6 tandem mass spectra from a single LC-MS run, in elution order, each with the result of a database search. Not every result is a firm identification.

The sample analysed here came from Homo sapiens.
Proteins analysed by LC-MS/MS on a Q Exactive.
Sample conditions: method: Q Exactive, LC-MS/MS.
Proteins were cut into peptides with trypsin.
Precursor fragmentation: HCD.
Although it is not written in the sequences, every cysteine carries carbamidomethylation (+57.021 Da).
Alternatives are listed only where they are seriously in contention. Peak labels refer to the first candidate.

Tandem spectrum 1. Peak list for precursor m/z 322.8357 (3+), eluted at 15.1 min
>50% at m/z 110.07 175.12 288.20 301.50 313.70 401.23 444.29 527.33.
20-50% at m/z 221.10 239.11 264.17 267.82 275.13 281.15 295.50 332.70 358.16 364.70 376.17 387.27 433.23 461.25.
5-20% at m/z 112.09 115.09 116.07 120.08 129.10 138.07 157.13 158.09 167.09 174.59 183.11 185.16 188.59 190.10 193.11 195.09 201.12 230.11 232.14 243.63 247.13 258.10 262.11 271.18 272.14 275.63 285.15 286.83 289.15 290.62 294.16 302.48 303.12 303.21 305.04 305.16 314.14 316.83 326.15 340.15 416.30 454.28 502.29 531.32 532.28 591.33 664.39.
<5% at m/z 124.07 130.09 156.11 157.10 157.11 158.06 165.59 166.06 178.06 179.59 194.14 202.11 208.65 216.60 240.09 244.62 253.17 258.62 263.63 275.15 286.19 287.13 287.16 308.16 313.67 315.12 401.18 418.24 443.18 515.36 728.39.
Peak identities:
175.12,y1+ +R
288.20,y2+ +I
387.27,y3+ +V
194.14,y3++
444.29,y4+ +G
591.33,y5+ +M[+15.9949]
728.39,y6+ +H
364.70,y6++
433.23,y7++ +H
289.15,y7+++
239.11,b2+ +TH
376.17,b3+ +H
188.59,b3++
262.11,b4++ +M[+15.9949]
290.62,b5++ +G
340.15,b6++ +V
157.11,y1-H2O+
158.09,y1-NH3+
271.18,y2-NH3+
527.33,y5-CH4SO+
664.39,y6-CH4SO+
332.70,y6-CH4SO++
401.23,y7-CH4SO++
221.10,b2-H2O+
358.16,b3-H2O+
179.59,b3-H2O++
301.50,precursor-CH4SO+++
316.83,precursor-H2O+++
129.10,internal-GV-CO
157.10,internal-GV
247.13,internal-HH-CO
275.13,internal-HH
110.07,immonium H
112.09,immonium R-NH3
Best candidate: THHM[+15.9949]GVIR
Confidence: 99%
Could also be: none
PTMs: oxidation on M4
Mass error: -1.3 ppm
Backbone bonds with an ion: 7 of 7
Organism: Homo sapiens

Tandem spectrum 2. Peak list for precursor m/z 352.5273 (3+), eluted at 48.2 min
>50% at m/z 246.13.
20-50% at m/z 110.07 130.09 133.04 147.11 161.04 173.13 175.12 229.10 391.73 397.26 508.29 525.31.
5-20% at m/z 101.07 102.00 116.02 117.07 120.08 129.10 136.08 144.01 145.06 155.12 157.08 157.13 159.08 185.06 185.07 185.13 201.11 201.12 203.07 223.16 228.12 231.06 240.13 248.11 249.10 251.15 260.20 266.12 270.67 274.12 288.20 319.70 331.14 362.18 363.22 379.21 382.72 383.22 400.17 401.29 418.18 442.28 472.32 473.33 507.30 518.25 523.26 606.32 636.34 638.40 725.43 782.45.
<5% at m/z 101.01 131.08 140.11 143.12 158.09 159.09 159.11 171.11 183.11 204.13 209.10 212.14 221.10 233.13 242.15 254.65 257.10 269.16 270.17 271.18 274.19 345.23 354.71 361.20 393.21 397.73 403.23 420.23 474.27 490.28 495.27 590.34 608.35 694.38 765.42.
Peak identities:
147.11,y1+ +K
260.20,y2+ +L
397.26,y3+ +H
525.31,y4+ +Q
638.40,y5+ +I
319.70,y5++
725.43,y6+ +S
363.22,y6++
782.45,y7+ +G
391.73,y7++
274.12,b2+ +CI
331.14,b3+ +G
418.18,b4+ +S
129.10,y1-H2O+
130.09,y1-NH3+
507.30,y4-H2O+
508.29,y4-NH3+
254.65,y4-NH3++
354.71,y6-NH3++
765.42,y7-NH3+
382.72,y7-H2O++
383.22,y7-NH3++
400.17,b4-H2O+
133.04,a1+
246.13,a2+
117.07,internal-GS-CO
143.12,internal-IG-CO
145.06,internal-GS
171.11,internal-IG
173.13,internal-SI-CO
183.11,internal-SI-H2O
201.12,internal-SI
223.16,internal-HL-CO
242.15,internal-IQ
251.15,internal-HL
266.12,internal-QH
379.21,internal-IQH
101.07,immonium Q
110.07,immonium H
Best candidate: CIGSIQHLK
Confidence: 55%
Could also be: CLGSIQHLK (prob. 30%); CIGSLQHIK (prob. 15%)
Mass alone cannot separate the I and L versions.

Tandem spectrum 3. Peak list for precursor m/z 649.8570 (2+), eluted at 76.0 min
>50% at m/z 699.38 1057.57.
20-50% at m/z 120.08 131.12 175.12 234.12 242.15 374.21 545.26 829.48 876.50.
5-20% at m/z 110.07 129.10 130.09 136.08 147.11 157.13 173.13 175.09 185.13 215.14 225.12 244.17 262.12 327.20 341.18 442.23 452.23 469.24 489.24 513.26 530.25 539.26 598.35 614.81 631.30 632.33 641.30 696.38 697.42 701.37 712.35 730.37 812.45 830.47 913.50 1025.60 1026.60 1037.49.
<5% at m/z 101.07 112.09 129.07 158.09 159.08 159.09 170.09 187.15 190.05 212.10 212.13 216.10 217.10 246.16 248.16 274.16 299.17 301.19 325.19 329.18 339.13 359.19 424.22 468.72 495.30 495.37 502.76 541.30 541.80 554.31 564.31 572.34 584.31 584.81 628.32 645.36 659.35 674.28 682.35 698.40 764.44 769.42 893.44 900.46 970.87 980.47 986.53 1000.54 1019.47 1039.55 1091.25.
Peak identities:
175.12,y1+ +R
246.16,y2+ +A
374.21,y3+ +Q
489.24,y4+ +N[+0.9840]
699.38,y6+ +PI
913.50,y8+ +TI
1000.54,y9+ +S
1057.57,y10+ +G
242.15,b2+ +IQ
299.17,b3+ +G
158.09,y1-NH3+
682.35,y6-NH3+
1039.55,y10-H2O+
584.31,y11-H2O++
584.81,y11-NH3++
225.12,b2-NH3+
469.24,b5-H2O+
359.19,internal-GSTI
101.07,immonium Q
112.09,immonium R-NH3
Best candidate: IQGSTIPIN[+0.9840]QAR
Confidence: 95%
Could also be: none
PTMs: deamidation on N9
Mass error: +0.3 ppm
Backbone bonds with an ion: 8 of 11

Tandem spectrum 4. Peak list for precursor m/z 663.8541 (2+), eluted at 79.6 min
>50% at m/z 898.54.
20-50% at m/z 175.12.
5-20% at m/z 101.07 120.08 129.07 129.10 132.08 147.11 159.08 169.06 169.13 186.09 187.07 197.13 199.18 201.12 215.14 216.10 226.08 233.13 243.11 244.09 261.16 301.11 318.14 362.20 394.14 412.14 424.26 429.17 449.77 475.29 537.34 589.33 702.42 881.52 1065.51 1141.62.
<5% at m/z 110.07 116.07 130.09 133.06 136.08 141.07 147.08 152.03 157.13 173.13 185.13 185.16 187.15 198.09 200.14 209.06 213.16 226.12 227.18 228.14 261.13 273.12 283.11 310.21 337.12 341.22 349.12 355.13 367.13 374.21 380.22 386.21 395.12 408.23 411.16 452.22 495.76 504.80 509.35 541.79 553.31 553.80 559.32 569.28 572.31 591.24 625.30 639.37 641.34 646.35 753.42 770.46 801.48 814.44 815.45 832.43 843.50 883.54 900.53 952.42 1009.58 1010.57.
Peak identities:
147.11,y1+ +K
261.16,y2+ +N
362.20,y3+ +T
475.29,y4+ +I
589.33,y5+ +N
702.42,y6+ +L
801.48,y7+ +V
898.54,y8+ +P
449.77,y8++
1141.62,y10+ +N[+0.9840]Q
186.09,b2+ +GQ
301.11,b3+ +N[+0.9840]
429.17,b4+ +Q
625.30,b6+ +PV
129.10,y1-H2O+
130.09,y1-NH3+
881.52,y8-NH3+
1009.58,y9-NH3+
504.80,y9-H2O++
169.06,b2-NH3+
283.11,b3-H2O+
411.16,b4-H2O+
412.14,b4-NH3+
273.12,a3+
169.13,internal-PV-CO
185.16,internal-VL-CO
187.15,internal-IT-CO
197.13,internal-PV
198.09,internal-TN-H2O
200.14,internal-LN-CO
213.16,internal-VL
215.14,internal-IT
216.10,internal-TN
226.12,internal-QP
228.14,internal-LN
244.09,internal-QN[+0.9840]
310.21,internal-PVL
341.22,internal-LNI
424.26,internal-PVLN
537.34,internal-PVLNI
101.07,immonium Q
Best candidate: GQN[+0.9840]QPVLNITNK
Confidence: 95%
Could also be: none
PTMs: deamidation on N3
Mass error: -0.2 ppm
Backbone bonds with an ion: 10 of 11
Organism: Homo sapiens

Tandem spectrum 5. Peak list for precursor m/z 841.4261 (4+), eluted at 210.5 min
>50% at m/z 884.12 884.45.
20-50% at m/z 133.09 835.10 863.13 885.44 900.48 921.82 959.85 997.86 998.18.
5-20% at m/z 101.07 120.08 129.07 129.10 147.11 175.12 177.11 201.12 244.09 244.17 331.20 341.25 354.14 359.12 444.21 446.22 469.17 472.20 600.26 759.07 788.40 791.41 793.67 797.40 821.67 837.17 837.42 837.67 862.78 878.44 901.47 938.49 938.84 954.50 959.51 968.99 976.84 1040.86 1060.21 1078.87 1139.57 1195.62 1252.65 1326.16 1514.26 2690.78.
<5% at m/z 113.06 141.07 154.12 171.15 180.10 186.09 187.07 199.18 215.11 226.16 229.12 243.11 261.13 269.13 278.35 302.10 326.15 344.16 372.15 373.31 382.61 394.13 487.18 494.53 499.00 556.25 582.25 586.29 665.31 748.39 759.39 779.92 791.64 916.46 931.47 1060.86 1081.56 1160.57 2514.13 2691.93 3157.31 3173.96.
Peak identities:
147.11,y1+ +K
244.17,y2+ +P
331.20,y3+ +S
446.22,y4+ +D
1081.56,y19++
759.07,y20+++ +I
1195.62,y21++ +D
797.40,y21+++
835.10,y22+++ +L
884.12,y23+++ +M[+15.9949]
921.82,y24+++ +I
959.51,y25+++ +L
997.86,y26+++ +D
1040.86,y27+++ +E
1078.87,y29+++ +GG
129.07,b2+ +GA
186.09,b3+ +G
243.11,b4+ +G
372.15,b5+ +E
487.18,b6+ +D
600.26,b7+ +L
129.10,y1-H2O+
226.16,y2-H2O+
354.14,b5-H2O+
469.17,b6-H2O+
582.25,b7-H2O+
101.07,a2+
215.11,a4+
344.16,a5+
837.17,precursor-NH3++++
244.09,internal-GGE
302.10,internal-GED
359.12,internal-GGED
837.42,precursor-NH3++++ M+1
837.67,precursor-NH3++++ M+2
884.45,y23+++ M+1
959.85,y25+++ M+1
Best candidate: GAGGEDLIM[+15.9949]LDIYAIEELRARGLEVTDDSPK
Confidence: 99%
Could also be: none
PTMs: oxidation on M9
Mass error: +1.2 ppm
Backbone bonds with an ion: 15 of 30
Organism: Homo sapiens

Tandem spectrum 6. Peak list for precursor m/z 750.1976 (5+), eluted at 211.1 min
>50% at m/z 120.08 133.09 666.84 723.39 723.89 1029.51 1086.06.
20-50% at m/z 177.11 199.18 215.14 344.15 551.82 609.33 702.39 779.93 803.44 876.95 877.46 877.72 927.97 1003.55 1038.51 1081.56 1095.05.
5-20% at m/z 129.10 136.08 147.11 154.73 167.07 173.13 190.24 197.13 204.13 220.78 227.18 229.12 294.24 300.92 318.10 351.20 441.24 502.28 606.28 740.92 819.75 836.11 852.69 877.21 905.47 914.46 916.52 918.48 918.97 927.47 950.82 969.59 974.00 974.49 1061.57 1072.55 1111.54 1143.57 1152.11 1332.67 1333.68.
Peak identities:
147.11,y1+ +K
204.13,y2+ +G
351.20,y3+ +F
702.39,y6+ +HLT
803.44,y7+ +T
916.52,y8+ +L
1003.55,y9+ +S
502.28,y9++
551.82,y10++ +V
609.33,y11++ +D
1332.67,y12+ +D
666.84,y12++
723.39,y13++ +L
779.93,y14++ +I
1038.51,b19++
1095.05,b20++ +L
129.10,y1-H2O+
441.24,b8-H2O++
1111.54,b10-H2O+
876.95,b16-H2O++
927.47,b17-H2O++
927.97,b17-NH3++
1029.51,b19-H2O++
1086.06,b20-H2O++
215.14,a2+
199.18,internal-LI-CO
227.18,internal-LI
229.12,internal-DL
344.15,internal-DDL
120.08,immonium F
723.89,y13++ M+1
1333.68,y12+ M+1
Best candidate: ELVSRQVSDDLTERAATFGLILDDVSLTHLTFGK
Confidence: 90%
Could also be: none
PTMs: none
Mass error: -0.3 ppm
Backbone bonds with an ion: 13 of 33
Organism: Homo sapiens